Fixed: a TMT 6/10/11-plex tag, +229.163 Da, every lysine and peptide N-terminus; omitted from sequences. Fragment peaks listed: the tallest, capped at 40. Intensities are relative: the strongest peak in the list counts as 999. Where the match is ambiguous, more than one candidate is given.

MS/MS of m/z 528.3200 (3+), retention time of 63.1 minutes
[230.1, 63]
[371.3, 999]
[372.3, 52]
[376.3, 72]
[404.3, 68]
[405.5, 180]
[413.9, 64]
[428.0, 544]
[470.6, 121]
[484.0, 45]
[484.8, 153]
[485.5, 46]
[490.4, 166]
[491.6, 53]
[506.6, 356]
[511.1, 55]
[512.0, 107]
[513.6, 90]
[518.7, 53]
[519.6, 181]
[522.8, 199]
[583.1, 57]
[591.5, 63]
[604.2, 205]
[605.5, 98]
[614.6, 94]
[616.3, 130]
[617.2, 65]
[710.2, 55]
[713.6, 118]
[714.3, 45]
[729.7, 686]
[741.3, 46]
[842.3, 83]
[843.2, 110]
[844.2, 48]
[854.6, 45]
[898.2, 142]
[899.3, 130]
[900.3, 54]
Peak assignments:
b5++ 371.3
a2+ 376.3
b2+ 404.3
b6++ 428.0
b7++ 484.8
y8++ 490.4
b8-H2O++ 518.7
b4+ 604.2
y5+ 616.3
y5+ M+1 617.2
y6+ 729.7
b5+ 741.3
y7+ 842.3
b6+ 854.6
Proposed peptide: SSTVHILSQLLR (0.98)
Calculated monoisotopic mass: 1581.9405 Da
Matched intensity: 56%
Source protein: Transcription termination factor 2 (TTF2, Q9UNY4)

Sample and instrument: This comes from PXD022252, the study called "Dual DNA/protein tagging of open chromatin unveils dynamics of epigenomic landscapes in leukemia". Species sampled: Homo sapiens. Sample conditions: material: nuclear lysate; extract: streptavidin enrichment of biotin-tagged chromatin proteins. Peptides were generated by digestion with trypsin. The spectra come from LTQ Orbitrap, and fragmentation was by CID. Fragments were measured at unit resolution, so match them within 0.5 m/z.